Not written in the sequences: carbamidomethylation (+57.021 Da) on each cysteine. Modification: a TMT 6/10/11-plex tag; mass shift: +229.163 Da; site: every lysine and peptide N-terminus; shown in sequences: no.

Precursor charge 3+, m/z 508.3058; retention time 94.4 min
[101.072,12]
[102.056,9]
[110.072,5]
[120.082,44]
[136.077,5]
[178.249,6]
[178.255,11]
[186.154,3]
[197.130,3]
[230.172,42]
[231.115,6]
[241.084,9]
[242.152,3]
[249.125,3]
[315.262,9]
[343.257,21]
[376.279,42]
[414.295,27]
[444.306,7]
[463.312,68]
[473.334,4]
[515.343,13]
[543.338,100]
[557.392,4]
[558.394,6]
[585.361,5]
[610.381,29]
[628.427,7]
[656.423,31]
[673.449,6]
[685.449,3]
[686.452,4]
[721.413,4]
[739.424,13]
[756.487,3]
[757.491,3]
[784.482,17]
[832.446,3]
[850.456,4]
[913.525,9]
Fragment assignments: 376.28 -> y1+; 463.31 -> y2+; 610.38 -> y3+; 739.42 -> y4+; 343.26 -> b1+; 414.30 -> b2+; 543.34 -> b3+; 656.42 -> b4+; 784.48 -> b5+; 913.53 -> b6+; 721.41 -> y4-H2O+; 850.46 -> y5-NH3+; 315.26 -> a1+; 515.34 -> a3+; 628.43 -> a4+; 756.49 -> a5+; 242.15 -> internal LQ; 101.07 -> Q immonium; 102.06 -> E immonium; 120.08 -> F immonium; 230.17 -> tag ion
Rank 1: IAELQEFSK - secure
Modifications: only the fixed ones | Formula: C64[13C]8H117N13[15N]2O20 | Theoretical neutral mass: 1521.8808 Da | From protein: Acetyl-coenzyme A carboxylase carboxyl transferase subunit alpha (accA, B8FTK8) | Organism: Desulfitobacterium hafniense | Observed mass: 1521.896 Da

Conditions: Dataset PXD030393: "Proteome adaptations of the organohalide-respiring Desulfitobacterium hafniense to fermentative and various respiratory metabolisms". The sample was taken from Desulfitobacterium hafniense DCB-2. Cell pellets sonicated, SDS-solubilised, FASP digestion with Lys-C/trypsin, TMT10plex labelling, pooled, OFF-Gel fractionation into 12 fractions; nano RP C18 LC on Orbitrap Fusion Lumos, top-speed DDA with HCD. Sample details: strain: DCB-2; material: cells; extract: OFF-Gel peptide fraction; fraction: 02. Cleavage enzyme: trypsin. The fragmentation method was HCD, and the measurements were made on Orbitrap Fusion Lumos.